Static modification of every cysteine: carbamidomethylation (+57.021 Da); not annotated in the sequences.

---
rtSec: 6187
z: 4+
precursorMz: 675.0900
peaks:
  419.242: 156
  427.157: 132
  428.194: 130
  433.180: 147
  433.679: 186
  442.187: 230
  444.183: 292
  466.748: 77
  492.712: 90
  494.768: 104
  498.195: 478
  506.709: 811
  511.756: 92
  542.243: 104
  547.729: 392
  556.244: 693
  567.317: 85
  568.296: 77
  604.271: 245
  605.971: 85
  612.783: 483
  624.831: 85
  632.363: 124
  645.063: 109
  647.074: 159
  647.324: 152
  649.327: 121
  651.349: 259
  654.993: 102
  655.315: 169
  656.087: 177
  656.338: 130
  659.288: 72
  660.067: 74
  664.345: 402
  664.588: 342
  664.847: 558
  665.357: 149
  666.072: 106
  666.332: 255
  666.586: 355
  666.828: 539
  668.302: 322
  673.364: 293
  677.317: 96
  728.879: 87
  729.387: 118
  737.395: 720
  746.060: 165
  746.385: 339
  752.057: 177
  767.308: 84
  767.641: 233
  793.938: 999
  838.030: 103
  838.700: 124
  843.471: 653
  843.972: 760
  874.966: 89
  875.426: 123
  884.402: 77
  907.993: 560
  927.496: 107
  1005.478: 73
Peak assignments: 419.242 y3 +PFR; 632.363 y5 +GR; 511.756 y9++; 568.296 y10++ +L; 624.831 y11++ +L; 673.364 y12++ +P; 737.395 y13++ +Q; 793.938 y14++ +L; 843.471 y15++ +V; 907.993 y16++ +E; 651.349 y17+++ +H; 752.057 y20+++ +QSS; 444.183 b3 +(carb)-RED; 442.187 b7++; 506.709 b8++ +E; 556.244 b9++ +V; 612.783 b10++ +L; 1005.478 y9-NH3; 664.847 y12-NH3++; 728.879 y13-NH3++; 427.157 b3-NH3; 433.180 b7-H2O++; 433.679 b7-NH3++; 498.195 b8-NH3++; 547.729 b9-NH3++; 604.271 b10-NH3++; 668.302 b11-NH3++; 729.387 y13-NH3++ 13C; 843.972 y15++ 13C
Peptide candidates:
1. (carb)-REDQSSHEVLQPLLSSSEGRPFR	uncertain, 50%

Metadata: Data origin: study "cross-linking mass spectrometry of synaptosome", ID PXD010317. The sample is from Mus musculus. The sample: run type: fraction series; strain: C57BL/6; material: cerebellum; extract: synaptosome fraction; treatment: DSSO cross-linking; fraction: SCX fraction 18. Enzyme used for proteolysis: trypsin. Fragmentation: CID; instrument: LTQ Orbitrap Elite.